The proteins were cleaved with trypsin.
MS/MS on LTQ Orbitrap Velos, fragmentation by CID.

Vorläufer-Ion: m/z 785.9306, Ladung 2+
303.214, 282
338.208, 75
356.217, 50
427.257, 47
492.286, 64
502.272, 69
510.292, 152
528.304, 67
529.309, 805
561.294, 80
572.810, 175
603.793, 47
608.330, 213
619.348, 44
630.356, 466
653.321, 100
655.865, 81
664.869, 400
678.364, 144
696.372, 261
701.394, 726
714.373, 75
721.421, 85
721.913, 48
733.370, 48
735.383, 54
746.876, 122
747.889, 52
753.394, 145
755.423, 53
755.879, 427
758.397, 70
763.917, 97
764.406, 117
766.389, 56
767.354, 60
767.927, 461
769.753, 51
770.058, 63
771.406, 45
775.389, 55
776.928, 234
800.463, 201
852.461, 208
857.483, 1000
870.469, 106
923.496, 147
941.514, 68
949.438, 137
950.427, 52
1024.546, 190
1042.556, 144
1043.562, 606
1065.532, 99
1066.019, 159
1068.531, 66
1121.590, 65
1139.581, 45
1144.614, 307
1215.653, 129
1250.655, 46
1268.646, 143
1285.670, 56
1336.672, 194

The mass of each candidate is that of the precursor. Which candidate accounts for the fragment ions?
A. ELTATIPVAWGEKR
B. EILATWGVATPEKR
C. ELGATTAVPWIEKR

Which one? B, EILATWGVATPEKR. Looking at matched b and y ions, we get 5 for A, 22 for B and 4 for C.

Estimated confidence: confident, 99%
Fragment assignments:
| m/z | ion |
|---|---|
| 303.214 | y2 |
| 338.208 | b3-H2O |
| 356.217 | b3 |
| 427.257 | b4 |
| 510.292 | b5-H2O |
| 528.304 | b5 |
| 529.309 | y4 |
| 572.810 | y10^2+ |
| 608.330 | y11^2+ |
| 630.356 | y5 |
| 655.865 | y12-H2O^2+ |
| 664.869 | y12^2+ |
| 696.372 | b6-H2O |
| 701.394 | y6 |
| 714.373 | b6 |
| 721.421 | y13^2+ |
| 753.394 | b7-H2O |
| 771.406 | b7 |
| 776.928 | precursor-H2O^2+ |
| 800.463 | y7 |
| 852.461 | b8-H2O |
| 857.483 | y8 |
| 870.469 | b8 |
| 923.496 | b9-H2O |
| 941.514 | b9 |
| 1024.546 | b10-H2O |
| 1042.556 | b10 |
| 1043.562 | y9 |
| 1121.590 | b11-H2O |
| 1144.614 | y10 |
| 1215.653 | y11 |
| 1250.655 | b12-H2O |
| 1268.646 | b12 |